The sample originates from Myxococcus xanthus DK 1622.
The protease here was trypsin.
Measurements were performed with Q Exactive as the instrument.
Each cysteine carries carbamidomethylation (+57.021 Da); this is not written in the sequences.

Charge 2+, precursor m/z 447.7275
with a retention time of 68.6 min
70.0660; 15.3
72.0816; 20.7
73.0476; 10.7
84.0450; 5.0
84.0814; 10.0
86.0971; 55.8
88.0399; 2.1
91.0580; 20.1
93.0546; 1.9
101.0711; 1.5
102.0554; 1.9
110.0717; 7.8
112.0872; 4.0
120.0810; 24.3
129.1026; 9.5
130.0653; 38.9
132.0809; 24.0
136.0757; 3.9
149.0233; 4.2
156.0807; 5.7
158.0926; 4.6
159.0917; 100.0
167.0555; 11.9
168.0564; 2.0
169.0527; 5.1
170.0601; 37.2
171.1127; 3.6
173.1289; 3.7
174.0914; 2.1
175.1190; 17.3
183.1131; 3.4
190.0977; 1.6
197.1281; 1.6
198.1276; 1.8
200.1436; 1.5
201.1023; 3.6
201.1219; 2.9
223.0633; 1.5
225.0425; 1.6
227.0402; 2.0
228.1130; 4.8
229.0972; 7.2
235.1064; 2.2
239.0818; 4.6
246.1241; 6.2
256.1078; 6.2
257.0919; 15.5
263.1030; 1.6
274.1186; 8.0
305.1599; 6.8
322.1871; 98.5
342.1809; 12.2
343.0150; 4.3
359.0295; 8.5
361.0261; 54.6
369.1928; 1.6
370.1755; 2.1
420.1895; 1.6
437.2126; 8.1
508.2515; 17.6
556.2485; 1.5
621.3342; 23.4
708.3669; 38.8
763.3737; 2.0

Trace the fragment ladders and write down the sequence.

From precursor m/z 447.7275 and charge 2+, the neutral mass comes to 893.440 Da.

y ladder from the C-terminus, baseline water + proton = 19.018:
y1 175.1190: +156.1012 = R
y2 322.1871: +147.0681 = F
y3 437.2126: +115.0255 = D
y4 508.2515: +71.0389 = A
y5 621.3342: +113.0827 = L/I
y6 708.3669: +87.0327 = S
Subtracting the last y ion from MH+: 186.08 = W

Result: WSLADFR, 893.440 Da (calculated). Note that the steps do not separate L from I.

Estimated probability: 0.99
Ions assigned:
  159.0917 W immonium
  322.1871 y2
  86.0971 L/I immonium
  708.3669 y6
  120.0810 F immonium
  621.3342 y5
  508.2515 y4
  175.1190 y1
  437.2126 y3
  274.1186 b2
  305.1599 y2-NH3
  256.1078 b2-H2O
  246.1241 a2
  158.0926 y1-NH3
  112.0872 R-NH3 immonium
  173.1289 int SL-CO
  183.1131 int SL-H2O
  201.1219 int SL
  235.1064 int DF-CO
  88.0399 D immonium
  369.1928 b3-H2O
  263.1030 int DF
  420.1895 y3-NH3